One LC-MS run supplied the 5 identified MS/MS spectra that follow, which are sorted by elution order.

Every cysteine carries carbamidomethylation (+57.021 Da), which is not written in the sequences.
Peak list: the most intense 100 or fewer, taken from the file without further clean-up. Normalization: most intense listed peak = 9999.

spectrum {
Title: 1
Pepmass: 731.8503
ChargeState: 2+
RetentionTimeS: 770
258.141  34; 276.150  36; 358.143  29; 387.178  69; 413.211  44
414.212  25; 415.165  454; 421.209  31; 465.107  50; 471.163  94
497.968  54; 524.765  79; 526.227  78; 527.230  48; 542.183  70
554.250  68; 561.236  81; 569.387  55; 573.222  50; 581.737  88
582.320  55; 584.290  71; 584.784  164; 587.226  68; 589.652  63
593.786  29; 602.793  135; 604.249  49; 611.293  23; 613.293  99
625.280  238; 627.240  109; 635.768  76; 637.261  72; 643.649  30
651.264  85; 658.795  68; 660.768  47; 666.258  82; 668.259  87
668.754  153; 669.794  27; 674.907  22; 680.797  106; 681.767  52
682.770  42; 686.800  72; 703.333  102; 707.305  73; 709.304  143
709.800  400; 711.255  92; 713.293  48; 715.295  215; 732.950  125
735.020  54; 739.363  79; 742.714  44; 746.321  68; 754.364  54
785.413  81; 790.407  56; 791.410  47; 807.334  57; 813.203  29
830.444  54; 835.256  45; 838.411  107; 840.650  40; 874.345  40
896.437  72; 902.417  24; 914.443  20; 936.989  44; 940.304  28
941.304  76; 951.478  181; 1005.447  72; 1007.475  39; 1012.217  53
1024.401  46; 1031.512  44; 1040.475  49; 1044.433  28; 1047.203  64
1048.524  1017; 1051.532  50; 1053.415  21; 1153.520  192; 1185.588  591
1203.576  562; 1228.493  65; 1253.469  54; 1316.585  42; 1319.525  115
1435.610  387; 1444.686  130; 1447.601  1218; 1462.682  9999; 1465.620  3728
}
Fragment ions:
m/z 625.28: y5+
m/z 951.48: y8+ +VQV
m/z 1048.52: y9+ +P
m/z 524.77: y9++
m/z 1185.59: y10+ +H
m/z 703.33: y12++ +GY
m/z 415.17: b4+
m/z 611.29: b6+ +PV
m/z 838.41: b8+ +QV
m/z 1153.52: b11+ +GEE
m/z 1316.59: b12+ +Y
m/z 658.80: b12++
m/z 421.21: y3-H2O+
m/z 1031.51: y9-NH3+
m/z 584.29: y10-H2O++
m/z 584.78: y10-NH3++
m/z 387.18: a4+
m/z 1462.68: parent+
Ranked matches:
1. GGYHPVQVGEEYK 90%
Modified residues: none
Intensity explained: 54%
Protein's organism: Periconia digitata
Observed mass: 1461.686 Da

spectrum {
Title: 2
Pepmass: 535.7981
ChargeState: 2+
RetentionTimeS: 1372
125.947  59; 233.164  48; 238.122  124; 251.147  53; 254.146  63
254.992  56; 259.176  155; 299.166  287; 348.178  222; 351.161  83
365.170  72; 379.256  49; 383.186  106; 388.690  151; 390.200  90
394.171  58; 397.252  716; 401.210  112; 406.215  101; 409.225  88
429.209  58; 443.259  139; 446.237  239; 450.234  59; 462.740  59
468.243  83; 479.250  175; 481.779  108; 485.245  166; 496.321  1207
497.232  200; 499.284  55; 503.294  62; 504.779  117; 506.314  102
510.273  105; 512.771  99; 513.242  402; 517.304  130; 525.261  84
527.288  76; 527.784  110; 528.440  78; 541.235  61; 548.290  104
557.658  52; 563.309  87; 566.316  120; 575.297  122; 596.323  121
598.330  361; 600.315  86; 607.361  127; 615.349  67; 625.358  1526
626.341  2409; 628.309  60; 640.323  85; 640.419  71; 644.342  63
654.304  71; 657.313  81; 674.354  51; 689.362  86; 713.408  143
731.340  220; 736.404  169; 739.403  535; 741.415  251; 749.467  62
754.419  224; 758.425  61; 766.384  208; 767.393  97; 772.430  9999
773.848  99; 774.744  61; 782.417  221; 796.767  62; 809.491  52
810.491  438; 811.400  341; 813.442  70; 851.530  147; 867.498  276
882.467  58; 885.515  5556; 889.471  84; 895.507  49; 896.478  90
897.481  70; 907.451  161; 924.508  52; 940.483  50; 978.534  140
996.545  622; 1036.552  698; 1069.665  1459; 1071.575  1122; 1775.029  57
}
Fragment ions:
m/z 397.25: y3+ +HLK
m/z 496.32: y4+ +V
m/z 625.36: y5+ +E
m/z 772.43: y6+ +F
m/z 885.52: y7+ +I
m/z 443.26: y7++
m/z 299.17: b3+ +GQI
m/z 446.24: b4+ +F
m/z 674.35: b6+ +EV
m/z 811.40: b7+ +H
m/z 462.74: b8++ +L
m/z 607.36: y5-H2O+
m/z 754.42: y6-H2O+
m/z 867.50: y7-H2O+
m/z 996.55: y8-NH3+
m/z 429.21: b4-NH3+
m/z 657.31: b6-NH3+
m/z 907.45: b8-NH3+
m/z 527.29: parent-NH3++
m/z 251.15: HL internal
m/z 390.20: IFE internal
m/z 513.24: FEVH internal
Ranked matches:
1. GQIFEVHLK 99%
Modified residues: none
Intensity explained: 61%
Protein's organism: Periconia digitata
Observed mass: 1069.582 Da

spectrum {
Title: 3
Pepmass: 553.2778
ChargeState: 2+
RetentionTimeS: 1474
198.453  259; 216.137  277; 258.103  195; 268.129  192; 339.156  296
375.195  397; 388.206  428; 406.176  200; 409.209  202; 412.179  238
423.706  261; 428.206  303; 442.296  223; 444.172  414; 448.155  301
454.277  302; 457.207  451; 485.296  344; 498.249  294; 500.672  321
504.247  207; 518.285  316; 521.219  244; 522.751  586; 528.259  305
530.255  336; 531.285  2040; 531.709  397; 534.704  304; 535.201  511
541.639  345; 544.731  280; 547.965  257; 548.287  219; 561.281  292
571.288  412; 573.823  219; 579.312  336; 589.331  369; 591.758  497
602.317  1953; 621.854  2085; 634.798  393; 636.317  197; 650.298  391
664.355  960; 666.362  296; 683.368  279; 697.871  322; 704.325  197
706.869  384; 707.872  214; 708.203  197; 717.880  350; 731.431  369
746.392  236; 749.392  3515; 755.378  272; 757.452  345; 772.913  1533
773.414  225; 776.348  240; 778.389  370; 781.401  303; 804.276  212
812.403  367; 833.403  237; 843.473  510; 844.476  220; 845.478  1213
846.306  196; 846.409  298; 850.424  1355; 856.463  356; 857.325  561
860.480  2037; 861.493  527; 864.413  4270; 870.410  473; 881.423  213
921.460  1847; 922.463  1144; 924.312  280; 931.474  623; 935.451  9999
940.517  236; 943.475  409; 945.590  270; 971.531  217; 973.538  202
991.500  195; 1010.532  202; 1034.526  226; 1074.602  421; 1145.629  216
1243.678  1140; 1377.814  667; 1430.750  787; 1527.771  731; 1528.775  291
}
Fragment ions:
m/z 531.29: y4+
m/z 602.32: y5+ +A
m/z 749.39: y6+ +F
m/z 375.20: y6++
m/z 864.41: y7+ +D
m/z 935.45: y8+ +A
m/z 1034.53: y9+ +V
m/z 504.25: b5+
m/z 704.33: b7+ +AE
m/z 846.41: y7-H2O+
m/z 423.71: y7-H2O++
Ranked matches:
1. AVADFAELNR 99%
Modified residues: none
Intensity explained: 37%
Protein's organism: Periconia digitata
Observed mass: 1104.541 Da

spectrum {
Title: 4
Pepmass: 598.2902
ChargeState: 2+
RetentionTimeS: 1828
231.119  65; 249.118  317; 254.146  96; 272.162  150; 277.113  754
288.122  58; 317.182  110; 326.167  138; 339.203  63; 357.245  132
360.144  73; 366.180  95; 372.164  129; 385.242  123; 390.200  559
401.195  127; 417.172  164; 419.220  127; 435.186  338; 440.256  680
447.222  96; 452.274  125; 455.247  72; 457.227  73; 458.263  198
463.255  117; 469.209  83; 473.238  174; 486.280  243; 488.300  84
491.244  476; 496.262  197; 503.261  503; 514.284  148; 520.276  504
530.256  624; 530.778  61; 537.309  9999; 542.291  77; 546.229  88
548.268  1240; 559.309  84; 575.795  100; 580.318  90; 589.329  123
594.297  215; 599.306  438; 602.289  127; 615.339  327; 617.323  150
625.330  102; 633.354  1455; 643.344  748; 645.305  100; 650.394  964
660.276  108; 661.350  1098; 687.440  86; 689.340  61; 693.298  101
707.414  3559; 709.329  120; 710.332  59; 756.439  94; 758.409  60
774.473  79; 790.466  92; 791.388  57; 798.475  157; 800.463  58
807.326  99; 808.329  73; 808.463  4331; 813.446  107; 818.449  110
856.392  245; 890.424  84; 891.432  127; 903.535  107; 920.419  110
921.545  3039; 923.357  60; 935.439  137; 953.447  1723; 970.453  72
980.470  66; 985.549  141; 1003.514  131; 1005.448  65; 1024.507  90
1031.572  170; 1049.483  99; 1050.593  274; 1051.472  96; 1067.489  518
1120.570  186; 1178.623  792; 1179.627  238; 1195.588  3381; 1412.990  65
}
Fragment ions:
m/z 594.30: y4+
m/z 709.33: y5+ +D
m/z 856.39: y6+ +F
m/z 953.45: y7+ +P
m/z 1067.49: y8+ +N
m/z 602.29: b5+
m/z 935.44: b7+ +WF
m/z 1049.48: b8+ +N
m/z 1195.59: parent+
m/z 710.33: y5+ iso1
Ranked matches:
1. KNPFDWFNK 90%
Modified residues: none
Intensity explained: 14%
Protein's organism: Periconia digitata
Observed mass: 1194.566 Da

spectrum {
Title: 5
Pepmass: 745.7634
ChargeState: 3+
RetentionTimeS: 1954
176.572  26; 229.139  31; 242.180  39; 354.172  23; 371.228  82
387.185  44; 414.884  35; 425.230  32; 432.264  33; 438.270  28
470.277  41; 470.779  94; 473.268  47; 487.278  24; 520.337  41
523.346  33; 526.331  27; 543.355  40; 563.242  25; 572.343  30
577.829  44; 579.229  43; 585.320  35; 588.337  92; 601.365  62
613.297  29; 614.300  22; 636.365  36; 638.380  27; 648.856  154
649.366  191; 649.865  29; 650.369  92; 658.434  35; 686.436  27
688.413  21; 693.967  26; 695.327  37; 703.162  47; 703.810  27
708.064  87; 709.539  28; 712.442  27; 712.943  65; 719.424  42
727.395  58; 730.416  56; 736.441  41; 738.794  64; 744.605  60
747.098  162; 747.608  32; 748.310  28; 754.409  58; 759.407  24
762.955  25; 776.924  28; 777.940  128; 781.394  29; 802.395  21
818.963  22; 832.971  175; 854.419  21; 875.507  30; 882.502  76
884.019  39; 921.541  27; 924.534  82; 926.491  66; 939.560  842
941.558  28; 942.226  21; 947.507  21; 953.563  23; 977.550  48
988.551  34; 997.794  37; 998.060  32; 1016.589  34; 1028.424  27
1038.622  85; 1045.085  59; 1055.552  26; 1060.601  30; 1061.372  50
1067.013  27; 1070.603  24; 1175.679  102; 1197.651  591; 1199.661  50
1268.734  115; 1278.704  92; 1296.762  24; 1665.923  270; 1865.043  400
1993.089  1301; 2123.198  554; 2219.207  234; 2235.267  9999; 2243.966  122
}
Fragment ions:
m/z 601.37: y6+
m/z 939.56: y9+ +PLQ
m/z 470.28: y9++
m/z 1038.62: y10+ +V
m/z 1175.68: y11+ +H
m/z 588.34: y11++
m/z 832.97: y15++
m/z 882.50: y16++ +V
m/z 1865.04: y17+ +T
m/z 708.06: y19+++ +KE
m/z 371.23: b3+ +LKE
m/z 1060.60: b9+
m/z 1197.65: b10+ +H
m/z 1045.09: b19++
m/z 988.55: y18-H2O++
m/z 1278.70: b11-H2O+
m/z 2235.27: parent+
Ranked matches:
1. LKETVINYVHVPLQLVGQGK 90%
Modified residues: none
Intensity explained: 69%
Protein's organism: Periconia digitata
Observed mass: 2234.268 Da

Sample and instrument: The analysed material came from Periconia digitata. Sample details: strain: Y3 (CNCM I-4278); material: mycelium. Proteins were subjected to digestion with trypsin. Source instrument: timsTOF Pro.